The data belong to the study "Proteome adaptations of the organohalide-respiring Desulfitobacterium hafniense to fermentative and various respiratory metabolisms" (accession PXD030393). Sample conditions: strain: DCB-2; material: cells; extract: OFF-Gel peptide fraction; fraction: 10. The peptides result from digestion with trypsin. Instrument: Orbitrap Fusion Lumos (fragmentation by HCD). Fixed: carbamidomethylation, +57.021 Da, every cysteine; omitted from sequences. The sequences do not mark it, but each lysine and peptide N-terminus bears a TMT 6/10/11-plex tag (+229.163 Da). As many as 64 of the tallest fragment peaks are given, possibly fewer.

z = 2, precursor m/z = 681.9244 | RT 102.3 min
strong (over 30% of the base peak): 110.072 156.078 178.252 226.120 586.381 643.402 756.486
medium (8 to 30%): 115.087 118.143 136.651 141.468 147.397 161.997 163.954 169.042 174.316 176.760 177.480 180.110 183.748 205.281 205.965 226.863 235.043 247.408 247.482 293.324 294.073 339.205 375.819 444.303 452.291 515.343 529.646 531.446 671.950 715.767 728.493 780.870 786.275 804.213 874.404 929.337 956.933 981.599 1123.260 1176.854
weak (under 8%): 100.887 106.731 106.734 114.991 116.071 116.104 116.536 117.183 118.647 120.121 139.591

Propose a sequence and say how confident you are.
TLAAGLPQILH
Assignment confidence: 99%

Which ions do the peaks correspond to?
Imm-H at 110.072; y1+ at 156.078; internal LPQ at 339.205; b2+ at 444.303; internal LPQI at 452.291; b3+ at 515.343; b4+ at 586.381; b5+ at 643.402; a6+ at 728.493; b6+ at 756.486; b8+ at 981.599

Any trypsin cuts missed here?
There are none.